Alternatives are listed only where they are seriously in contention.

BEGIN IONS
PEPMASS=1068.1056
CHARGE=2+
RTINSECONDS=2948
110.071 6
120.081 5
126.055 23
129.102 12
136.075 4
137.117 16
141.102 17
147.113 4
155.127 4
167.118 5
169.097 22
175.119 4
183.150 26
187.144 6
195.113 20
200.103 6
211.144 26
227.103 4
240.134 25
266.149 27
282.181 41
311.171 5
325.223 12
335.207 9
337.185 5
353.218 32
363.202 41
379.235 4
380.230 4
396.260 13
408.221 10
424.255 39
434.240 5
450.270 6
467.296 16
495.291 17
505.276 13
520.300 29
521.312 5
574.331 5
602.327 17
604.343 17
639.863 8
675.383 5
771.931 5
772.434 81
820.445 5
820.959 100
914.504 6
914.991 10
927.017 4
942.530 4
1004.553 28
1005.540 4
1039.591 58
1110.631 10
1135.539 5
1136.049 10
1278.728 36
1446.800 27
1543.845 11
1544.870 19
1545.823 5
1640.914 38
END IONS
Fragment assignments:
  282.181 y(2)
  604.343 y(6)
  675.383 y(7)
  942.530 y(10)
  1039.591 y(11)
  1110.631 y(12)
  1278.728 y(14)
  639.863 y(14)++
  1446.800 y(16)
  1543.845 y(17)
  772.434 y(17)++
  1640.914 y(18)
  820.959 y(18)++
  240.134 b(3)
  353.218 b(4)
  424.255 b(5)
  495.291 b(6)
  167.118 y(1)-H2O
  335.207 b(4)-H2O
  574.331 b(7)-H2O
  325.223 a(4)
  396.260 a(5)
  467.296 a(6)
  141.102 internal-AP-CO
  169.097 internal-AP
  183.150 internal-PL-CO
  195.113 internal-PP
  211.144 internal-PL
  266.149 internal-APP
  311.171 internal-APAA
  337.185 internal-AAPP
  363.202 internal-APPP
  408.221 internal-PAPAA
  434.240 internal-PPAPA
  450.270 internal-PLAAP
  505.276 internal-PPAPAA
Putative peptide: AAPLAAPPPAPAAPPAVAPPAGPR[Label:13C(6)15N(4)] (confident)
Calculated monoisotopic mass: 2134.1927 Da | Bonds covered: 13 of 23 | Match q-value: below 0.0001 | Stretches of unproven order: A1-P3, P9-A10, P11-A12, P15-V17, P19-G22, P23-R24

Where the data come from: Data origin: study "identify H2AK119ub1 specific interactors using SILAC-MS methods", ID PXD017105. Sample origin: Homo sapiens. The study seeks nuclear proteins that bind specifically to nucleosomes carrying H2A lysine 119 monoubiquitination. Immobilised unmodified H2A or H2AK119ub1 mononucleosomes were incubated with SILAC light or heavy 293T nuclear extracts, and the pull-downs were combined and analysed in forward and label-swapped reverse experiments, each in duplicate. The sample: strain: HEK293T; material: nuclear extract pull-down; extract: mononucleosome pull-down, in-gel digest; bait: H2AK119ub1 mononucleosome and unmodified H2A mononucleosome mixed. The digesting enzyme was trypsin. Fragmentation by HCD; spectra measured on Q Exactive.